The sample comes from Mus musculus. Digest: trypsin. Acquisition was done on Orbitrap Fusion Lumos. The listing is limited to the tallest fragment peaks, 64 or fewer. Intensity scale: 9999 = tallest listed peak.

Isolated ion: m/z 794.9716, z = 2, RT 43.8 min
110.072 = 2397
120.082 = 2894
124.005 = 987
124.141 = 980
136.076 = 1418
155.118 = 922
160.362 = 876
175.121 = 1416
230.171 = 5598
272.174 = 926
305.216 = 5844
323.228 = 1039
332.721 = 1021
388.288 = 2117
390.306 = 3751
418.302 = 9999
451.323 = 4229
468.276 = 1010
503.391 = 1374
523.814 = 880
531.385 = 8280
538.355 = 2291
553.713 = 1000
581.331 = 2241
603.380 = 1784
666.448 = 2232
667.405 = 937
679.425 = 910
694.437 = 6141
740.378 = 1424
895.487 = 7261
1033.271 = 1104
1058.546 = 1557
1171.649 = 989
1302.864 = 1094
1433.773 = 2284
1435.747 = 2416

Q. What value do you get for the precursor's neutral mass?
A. By the relation M = (m/z − 1.00728) × 2, M is 1587.929 Da.

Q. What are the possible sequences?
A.
  (+304.21)-LLYPMESK(+304.21) [99%]

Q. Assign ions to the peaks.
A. b1 = 418.302 | b2 = 531.385 | y5 = 895.487 | b3 = 694.437 | cleaved tag = 305.216 | y1 = 451.323 | a1 = 390.306 | y2 = 538.355 | a3 = 666.448 | y6 = 1058.546 | immonium Y = 136.076 | a2 = 503.391 | y7 = 1171.649 | y3 = 667.405